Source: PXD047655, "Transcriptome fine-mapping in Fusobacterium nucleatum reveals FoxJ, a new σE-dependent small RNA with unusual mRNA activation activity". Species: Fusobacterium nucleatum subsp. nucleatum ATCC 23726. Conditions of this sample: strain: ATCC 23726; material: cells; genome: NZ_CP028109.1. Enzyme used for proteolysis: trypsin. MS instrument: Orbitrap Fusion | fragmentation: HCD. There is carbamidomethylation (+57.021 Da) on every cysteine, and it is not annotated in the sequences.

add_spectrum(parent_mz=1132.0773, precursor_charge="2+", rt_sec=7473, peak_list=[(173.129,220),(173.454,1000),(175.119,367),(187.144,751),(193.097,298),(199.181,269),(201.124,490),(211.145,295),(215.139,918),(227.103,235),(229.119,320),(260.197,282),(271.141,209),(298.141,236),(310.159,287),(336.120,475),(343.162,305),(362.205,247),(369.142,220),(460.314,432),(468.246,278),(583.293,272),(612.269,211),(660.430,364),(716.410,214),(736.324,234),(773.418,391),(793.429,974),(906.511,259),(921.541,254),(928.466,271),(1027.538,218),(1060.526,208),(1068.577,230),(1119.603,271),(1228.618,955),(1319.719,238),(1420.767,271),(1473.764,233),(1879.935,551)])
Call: TLVGNYMTSLDM[Oxidation]GGFSISLLK, 0.85
Calculated monoisotopic mass: 2262.1276 Da
Precursor mass error: +5.5 ppm
Backbone bonds with an ion: 6 of 20
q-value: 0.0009
Protein's organism: Fusobacterium nucleatum
Stretches of unproven order: T1-L2, V3-D11, G13-F15, S16-I17, S18-L19, L20-K21
Peaks accounted for: b2 = 215.139 | a2 = 187.144 | y4 = 460.314 | y6 = 660.430 | y2 = 260.197 | b5-NH3 = 468.246 | y11-CH4SO = 1119.603 | y14-CH4SO = 1420.767 | y9 = 921.541 | y13-CH4SO = 1319.719 | y10 = 1068.577 | internal VGN = 271.141